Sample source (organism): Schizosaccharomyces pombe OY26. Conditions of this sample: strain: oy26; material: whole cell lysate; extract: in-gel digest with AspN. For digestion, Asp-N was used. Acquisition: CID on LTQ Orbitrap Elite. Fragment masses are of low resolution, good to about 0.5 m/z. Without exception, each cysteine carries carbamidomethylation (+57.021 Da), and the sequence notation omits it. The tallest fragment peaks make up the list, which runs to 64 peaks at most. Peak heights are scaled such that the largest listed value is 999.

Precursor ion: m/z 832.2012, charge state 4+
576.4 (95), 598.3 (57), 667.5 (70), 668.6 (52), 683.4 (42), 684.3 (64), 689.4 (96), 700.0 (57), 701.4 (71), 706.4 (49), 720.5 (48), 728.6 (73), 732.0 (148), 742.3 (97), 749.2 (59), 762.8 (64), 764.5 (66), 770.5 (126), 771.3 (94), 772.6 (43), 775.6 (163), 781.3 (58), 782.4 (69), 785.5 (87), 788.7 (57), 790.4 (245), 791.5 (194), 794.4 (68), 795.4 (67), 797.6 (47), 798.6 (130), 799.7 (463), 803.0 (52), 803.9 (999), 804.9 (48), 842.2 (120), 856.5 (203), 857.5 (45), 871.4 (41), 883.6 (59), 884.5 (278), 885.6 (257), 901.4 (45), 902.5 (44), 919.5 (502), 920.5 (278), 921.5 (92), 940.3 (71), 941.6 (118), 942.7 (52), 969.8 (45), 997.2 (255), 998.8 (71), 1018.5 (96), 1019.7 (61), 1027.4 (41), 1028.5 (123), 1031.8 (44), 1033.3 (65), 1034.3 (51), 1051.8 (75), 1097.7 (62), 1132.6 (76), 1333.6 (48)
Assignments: 919.5: y(7); 799.7: b(14)++; 884.5: b(16)++; 920.5: y(7) M+1; 997.2: b(18)++; 790.4: y(6); 1018.5: y(8); 689.4: y(5); 576.4: y(4); 1132.6: y(9); 1097.7: b(20)++; 1019.7: y(8) M+1; 1333.6: y(11)
Candidate: DIPAVNRRTSIICTIGPKSNNVETLCKLR
Match confidence: fairly confident, 90%
Alternatives: none
PTMs: only the fixed ones
Chemical formula: C140H245N45O44S2
Monoisotopic mass: 3324.7758 Da
Share of listed intensity explained: 34%
Backbone bonds with an ion: 9 of 28
Source protein: Pyruvate kinase (pyk1, Q10208)
Precursor neutral mass: 3324.776 Da
Order not shown by the fragments: D1-T14, I15-G16, P17-K18, S19-N20, C26-R29